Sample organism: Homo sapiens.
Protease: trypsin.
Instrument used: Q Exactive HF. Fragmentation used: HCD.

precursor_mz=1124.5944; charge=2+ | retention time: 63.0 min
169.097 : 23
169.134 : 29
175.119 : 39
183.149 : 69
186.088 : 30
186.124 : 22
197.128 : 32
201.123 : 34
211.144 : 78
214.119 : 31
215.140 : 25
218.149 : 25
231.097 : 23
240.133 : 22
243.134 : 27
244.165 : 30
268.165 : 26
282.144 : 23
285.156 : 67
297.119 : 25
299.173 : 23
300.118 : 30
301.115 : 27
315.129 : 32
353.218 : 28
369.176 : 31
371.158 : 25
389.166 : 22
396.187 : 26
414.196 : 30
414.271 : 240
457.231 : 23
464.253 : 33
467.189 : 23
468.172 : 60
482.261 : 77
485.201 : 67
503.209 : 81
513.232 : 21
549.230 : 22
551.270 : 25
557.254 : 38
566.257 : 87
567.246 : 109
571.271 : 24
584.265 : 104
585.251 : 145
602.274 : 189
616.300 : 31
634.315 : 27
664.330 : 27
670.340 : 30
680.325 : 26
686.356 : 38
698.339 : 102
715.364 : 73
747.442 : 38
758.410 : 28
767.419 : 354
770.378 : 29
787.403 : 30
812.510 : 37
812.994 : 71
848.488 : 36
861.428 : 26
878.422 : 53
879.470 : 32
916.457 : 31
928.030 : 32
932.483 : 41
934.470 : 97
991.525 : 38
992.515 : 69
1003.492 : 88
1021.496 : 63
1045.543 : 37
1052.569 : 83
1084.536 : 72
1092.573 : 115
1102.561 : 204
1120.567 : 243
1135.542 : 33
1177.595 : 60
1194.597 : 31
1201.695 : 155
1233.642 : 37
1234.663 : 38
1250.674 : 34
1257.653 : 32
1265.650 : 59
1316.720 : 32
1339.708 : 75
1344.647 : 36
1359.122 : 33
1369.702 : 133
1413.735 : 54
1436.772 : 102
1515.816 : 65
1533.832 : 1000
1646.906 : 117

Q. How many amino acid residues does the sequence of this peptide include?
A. Residues: 22.

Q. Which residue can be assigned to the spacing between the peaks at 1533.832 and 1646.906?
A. Subtraction gives 113.074, which matches the residue mass of leucine or isoleucine (L/I) (113.084).

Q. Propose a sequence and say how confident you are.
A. STEANVLPPSSIGFTFSVPVAK, probability 99%

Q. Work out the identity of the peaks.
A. 218.149: y2; 414.271: y4; 747.442: y7; 848.488: y8; 1052.569: y10; 1339.708: y13; 1436.772: y14; 1533.832: y15; 767.419: y15++; 1646.906: y16; 389.166: b4; 503.209: b5; 602.274: b6; 715.364: b7; 201.123: y2-NH3; 1234.663: y12-H2O; 1515.816: y15-H2O; 758.410: y15-H2O++; 300.118: b3-H2O; 371.158: b4-H2O; 485.201: b5-H2O; 584.265: b6-H2O; 585.251: b6-NH3; 698.339: b7-NH3; 169.134: internal-VP-CO; 183.149: internal-LP-CO; 186.088: internal-AN; 186.124: internal-NV-CO; 197.128: internal-VP; 211.144: internal-LP; 214.119: internal-NV; 231.097: internal-TE; 268.165: internal-PVA; 282.144: internal-PPS; 285.156: internal-ANV; 297.119: internal-EAN-H2O; 315.129: internal-EAN; 369.176: internal-PPSS; 414.196: internal-EANV; 482.261: internal-PPSSI

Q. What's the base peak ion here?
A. m/z 1533.832 represents y15, namely the last 15 residues (PPSSIGFTFSVPVAK), charge 1+.

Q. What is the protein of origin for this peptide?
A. Nuclear pore complex protein Nup153 (NUP153, P49790), residues 534 to 555.

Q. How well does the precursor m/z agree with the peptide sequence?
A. The error is -2.0 ppm relative to the theoretical m/z of 1124.5966.

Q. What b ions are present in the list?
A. b4, b5, b6 and b7.